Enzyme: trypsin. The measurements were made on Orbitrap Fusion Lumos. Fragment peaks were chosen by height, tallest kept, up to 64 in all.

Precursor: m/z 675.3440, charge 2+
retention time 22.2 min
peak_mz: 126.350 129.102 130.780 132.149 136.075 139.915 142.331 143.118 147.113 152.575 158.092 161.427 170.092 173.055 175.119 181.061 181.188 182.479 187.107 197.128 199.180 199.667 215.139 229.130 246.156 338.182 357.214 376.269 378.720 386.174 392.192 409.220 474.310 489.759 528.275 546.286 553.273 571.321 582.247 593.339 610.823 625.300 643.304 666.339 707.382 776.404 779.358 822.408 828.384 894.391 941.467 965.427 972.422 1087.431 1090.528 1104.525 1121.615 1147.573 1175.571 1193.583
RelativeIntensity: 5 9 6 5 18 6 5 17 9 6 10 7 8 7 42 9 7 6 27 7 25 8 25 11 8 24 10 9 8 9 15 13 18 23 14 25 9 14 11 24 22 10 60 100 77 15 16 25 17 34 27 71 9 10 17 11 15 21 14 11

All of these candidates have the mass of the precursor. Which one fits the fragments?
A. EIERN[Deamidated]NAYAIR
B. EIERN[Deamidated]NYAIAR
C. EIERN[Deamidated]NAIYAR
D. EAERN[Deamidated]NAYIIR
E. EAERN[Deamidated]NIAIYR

Which one? C, EIERN[Deamidated]NAIYAR.

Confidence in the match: 99%
Ion assignments:
y1 175.119
y2 246.156
y3 409.220
y5 593.339
y6 707.382
y7 822.408
y8^2 489.759
y10^2 610.823
b4 528.275
b5 643.304
b7 828.384
b8 941.467
b9 1104.525
b10 1175.571
y1-17 158.092
y2-17 229.130
y3-17 392.192
y9-17 1090.528
a2 215.139
a10 1147.573
prec-18^2 666.339
RN[Deamidated]N internal 386.174
Y immonium 136.075